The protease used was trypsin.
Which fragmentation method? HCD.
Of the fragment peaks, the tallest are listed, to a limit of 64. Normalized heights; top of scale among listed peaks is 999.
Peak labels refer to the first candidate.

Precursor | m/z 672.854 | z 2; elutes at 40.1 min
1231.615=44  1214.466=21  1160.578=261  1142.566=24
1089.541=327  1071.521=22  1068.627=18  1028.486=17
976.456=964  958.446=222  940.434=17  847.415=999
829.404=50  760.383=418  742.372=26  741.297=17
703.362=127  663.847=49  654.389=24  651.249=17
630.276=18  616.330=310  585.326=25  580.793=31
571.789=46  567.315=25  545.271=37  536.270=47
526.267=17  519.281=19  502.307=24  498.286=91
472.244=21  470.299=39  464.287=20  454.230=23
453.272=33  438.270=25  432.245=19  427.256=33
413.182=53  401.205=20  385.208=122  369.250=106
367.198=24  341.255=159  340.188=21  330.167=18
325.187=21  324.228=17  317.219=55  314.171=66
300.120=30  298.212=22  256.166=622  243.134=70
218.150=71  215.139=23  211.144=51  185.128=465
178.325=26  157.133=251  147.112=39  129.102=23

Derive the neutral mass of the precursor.
Multiplying (m/z − 1.00728) by 2 gives a neutral mass of 1343.693 Da.

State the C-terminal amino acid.
Lysine (K)

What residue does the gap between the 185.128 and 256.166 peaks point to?
The match is alanine (A): gap 71.038, residue mass 71.037.

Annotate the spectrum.
y9 (847.415), y10 (976.456), b3 (256.166), b2 (185.128), y8 (760.383), y11 (1089.541), y6 (616.330), y12 (1160.578), a2 (157.133), y10-18 (958.446), a4 (341.255), y7 (703.362), int. AALE (385.208), b4 (369.250), y2 (218.150), int. LE (243.134), int. ALE (314.171), y3 (317.219), y9-18 (829.404), precursor-18^2+ (663.847), y11-18^2+ (536.270), y12-18^2+ (571.789), y13 (1231.615), y1 (147.112), y11^2+ (545.271), y12^2+ (580.793), int. PSD (300.120), y8-18 (742.372), b6-18 (567.315), b6 (585.326), y12-18 (1142.566), int. LE-28 (215.139), y1-18 (129.102), int. ALES (401.205), y5 (519.281), y4 (432.245), int. LES (330.167), b11 (1028.486)

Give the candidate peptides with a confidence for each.
LAALESGSPSDVAK [high]

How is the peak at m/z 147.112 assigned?
At m/z 147.112: y1, corresponding to the last residue (K), charge 1+.